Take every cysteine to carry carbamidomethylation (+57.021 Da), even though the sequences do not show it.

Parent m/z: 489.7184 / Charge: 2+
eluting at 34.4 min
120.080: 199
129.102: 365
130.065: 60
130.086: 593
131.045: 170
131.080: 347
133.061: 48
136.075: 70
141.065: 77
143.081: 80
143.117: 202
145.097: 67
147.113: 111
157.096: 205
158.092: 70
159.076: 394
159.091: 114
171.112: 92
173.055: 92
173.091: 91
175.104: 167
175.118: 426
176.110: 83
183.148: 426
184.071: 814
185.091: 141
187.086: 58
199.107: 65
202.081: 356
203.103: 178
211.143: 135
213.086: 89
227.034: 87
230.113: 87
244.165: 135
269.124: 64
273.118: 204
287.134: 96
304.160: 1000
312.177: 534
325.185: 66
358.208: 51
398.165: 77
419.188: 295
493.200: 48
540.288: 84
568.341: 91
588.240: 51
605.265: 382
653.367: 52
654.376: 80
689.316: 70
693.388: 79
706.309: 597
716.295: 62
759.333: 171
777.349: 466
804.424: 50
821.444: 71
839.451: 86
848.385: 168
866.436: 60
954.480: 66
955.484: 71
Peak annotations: y1 +R at 175.118, y2 +E at 304.160, y3 +D at 419.188, y4 +W at 605.265, y5 +T at 706.309, y6 +A at 777.349, y7 +A at 848.385, b1 +(carb)-S at 131.045, b2 +A at 202.081, b3 +A at 273.118, y1-NH3 at 158.092, y2-NH3 at 287.134, y4-NH3 at 588.240, y6-H2O at 759.333, b2-H2O at 184.071, int AA at 143.081, int AT-CO at 145.097, int AT at 173.091, Imm-W at 159.091
Interpretation: (carb)-SAATWDER, probability 0.90
Modified residues: carbamylation on the N-terminus; Formula: C40H59N13O16; Calculated mass: 977.4203 Da; Precursor mass error: +2.0 ppm; Share of listed intensity explained: 47%; Protein match: Spectrin beta chain, non-erythrocytic 1 (SPTBN1, Q01082); Protein positions: 2065-2072; Residues whose order the peaks leave open: none

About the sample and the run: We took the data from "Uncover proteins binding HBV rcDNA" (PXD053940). The biological source of the sample is Homo sapiens. Sample conditions: strain: HepG2-NTCP-K7; material: cell extract; time: 5 min; extract: streptavidin bead pull-down, urea elution. Enzyme: trypsin. The measurements used Orbitrap Exploris 480 as the mass spectrometer and HCD for fragmentation.